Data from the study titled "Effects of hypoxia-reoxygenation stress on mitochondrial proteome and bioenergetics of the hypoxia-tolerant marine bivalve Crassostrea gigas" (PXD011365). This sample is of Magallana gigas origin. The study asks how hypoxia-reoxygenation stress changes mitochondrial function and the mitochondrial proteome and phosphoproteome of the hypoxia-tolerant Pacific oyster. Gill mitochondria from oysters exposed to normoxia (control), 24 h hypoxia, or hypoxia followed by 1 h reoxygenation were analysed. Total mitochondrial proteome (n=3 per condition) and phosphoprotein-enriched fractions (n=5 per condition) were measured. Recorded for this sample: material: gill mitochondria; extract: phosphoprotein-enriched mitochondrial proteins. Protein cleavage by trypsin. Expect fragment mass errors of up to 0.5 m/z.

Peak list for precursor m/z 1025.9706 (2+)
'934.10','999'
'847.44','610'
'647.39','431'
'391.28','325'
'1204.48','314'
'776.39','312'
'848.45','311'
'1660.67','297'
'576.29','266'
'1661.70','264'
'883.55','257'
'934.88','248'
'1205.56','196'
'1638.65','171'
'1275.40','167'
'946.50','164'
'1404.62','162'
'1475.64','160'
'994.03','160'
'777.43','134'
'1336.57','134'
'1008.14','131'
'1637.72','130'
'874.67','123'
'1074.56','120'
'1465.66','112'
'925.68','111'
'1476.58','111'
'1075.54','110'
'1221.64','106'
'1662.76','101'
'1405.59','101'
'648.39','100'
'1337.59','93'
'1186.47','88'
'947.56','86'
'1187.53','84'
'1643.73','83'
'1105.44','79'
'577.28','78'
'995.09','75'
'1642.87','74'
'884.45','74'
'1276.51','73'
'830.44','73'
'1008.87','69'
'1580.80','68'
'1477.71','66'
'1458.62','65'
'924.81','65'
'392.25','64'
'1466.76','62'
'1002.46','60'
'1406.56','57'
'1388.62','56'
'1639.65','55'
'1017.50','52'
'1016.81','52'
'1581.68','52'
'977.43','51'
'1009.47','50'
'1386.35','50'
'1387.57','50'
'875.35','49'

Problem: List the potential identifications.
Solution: AITQGDEDM[Oxidation]QVAEAGQPFK (firm, 99%)

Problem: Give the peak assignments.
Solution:
* 391.28 = y3
* 392.25 = y3 isotope
* 576.29 = y5
* 577.28 = y5 isotope
* 647.39 = y6
* 648.39 = y6 isotope
* 776.39 = y7
* 777.43 = y7 isotope
* 847.44 = y8
* 848.45 = y8 isotope
* 883.55 = y16(2+)
* 934.10 = y17(2+)
* 946.50 = y9
* 947.56 = y9 isotope
* 977.43 = b9
* 1074.56 = y10
* 1105.44 = b10
* 1186.47 = b11-H2O
* 1204.48 = b11
* 1205.56 = b11 isotope
* 1221.64 = y11
* 1336.57 = y12
* 1337.59 = y12 isotope
* 1387.57 = b13-NH3
* 1404.62 = b13
* 1405.59 = b13 isotope
* 1458.62 = b14-NH3
* 1465.66 = y13
* 1466.76 = y13 isotope
* 1475.64 = b14
* 1476.58 = b14 isotope
* 1580.80 = y14
* 1581.68 = y14 isotope
* 1637.72 = y15
* 1643.73 = b16-NH3
* 1660.67 = b16
* 1661.70 = b16 isotope

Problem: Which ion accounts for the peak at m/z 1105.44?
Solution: m/z 1105.44 is b10: the first 10 residues (AITQGDEDMQ), charge 1+.

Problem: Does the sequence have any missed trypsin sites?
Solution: No missed sites.

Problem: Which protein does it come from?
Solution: Heat shock protein beta-1 (CGI_10017582, K1R1K6), residues 144 to 162 (other genes whose proteins hold it: 2).

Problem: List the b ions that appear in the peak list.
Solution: b9, b10, b11, b13, b14 and b16.